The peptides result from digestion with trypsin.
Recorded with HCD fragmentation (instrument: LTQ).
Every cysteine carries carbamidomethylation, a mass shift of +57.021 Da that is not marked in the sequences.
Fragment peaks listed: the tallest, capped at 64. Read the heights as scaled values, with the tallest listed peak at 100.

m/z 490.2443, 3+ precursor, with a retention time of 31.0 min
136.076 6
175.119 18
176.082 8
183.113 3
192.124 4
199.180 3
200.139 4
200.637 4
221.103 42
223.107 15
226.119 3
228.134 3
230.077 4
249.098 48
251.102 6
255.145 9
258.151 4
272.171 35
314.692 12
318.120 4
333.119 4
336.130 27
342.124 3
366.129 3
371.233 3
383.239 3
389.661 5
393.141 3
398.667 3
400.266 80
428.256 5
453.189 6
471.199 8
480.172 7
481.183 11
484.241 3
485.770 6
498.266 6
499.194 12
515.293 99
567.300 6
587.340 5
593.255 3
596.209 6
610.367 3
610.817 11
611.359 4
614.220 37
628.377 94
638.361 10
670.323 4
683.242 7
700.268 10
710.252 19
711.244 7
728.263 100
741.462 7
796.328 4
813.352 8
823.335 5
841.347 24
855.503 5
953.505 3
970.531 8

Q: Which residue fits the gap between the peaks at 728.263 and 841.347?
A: Gap: 113.084 | Match: leucine or isoleucine (L/I) | Residue mass: 113.084

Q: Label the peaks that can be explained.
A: 175.12 y1, 272.17 y2, 400.27 y3, 200.64 y3^2, 515.29 y4, 258.15 y4^2, 628.38 y5, 314.69 y5^2, 741.46 y6, 371.23 y6^2, 855.50 y7, 428.26 y7^2, 970.53 y8, 485.77 y8^2, 567.30 y9^2, 610.82 y10^2, 249.10 b2, 336.13 b3, 499.19 b4, 614.22 b5, 728.26 b6, 841.35 b7, 255.15 y2-17, 383.24 y3-17, 192.12 y3-17^2, 498.27 y4-17, 610.37 y5-18, 953.51 y8-17, 318.12 b3-18, 481.18 b4-18, 596.21 b5-18, 710.25 b6-18, 823.34 b7-18, 221.10 a2, 471.20 a4, 700.27 a6, 813.35 a7, 484.24 parent-18^3, 200.14 int NI-28, 223.11 int SY-28, 228.13 int NI, 230.08 int DN, 251.10 int SY, 366.13 int SYD, 393.14 int YDN, 480.17 int SYDN, 136.08 immonium Y

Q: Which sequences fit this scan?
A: (-17.03)-QHSYDNILDKPR
ID confidence: 99%

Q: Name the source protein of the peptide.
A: Glutamate receptor ionotropic, NMDA 2A (Grin2a, P35436), residues 1289 to 1300.

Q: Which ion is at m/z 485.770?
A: mz=485.770; ion=y8^2; description=the last 8 residues (DNILDKPR), charge 2+

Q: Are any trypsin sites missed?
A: Missed sites: 0.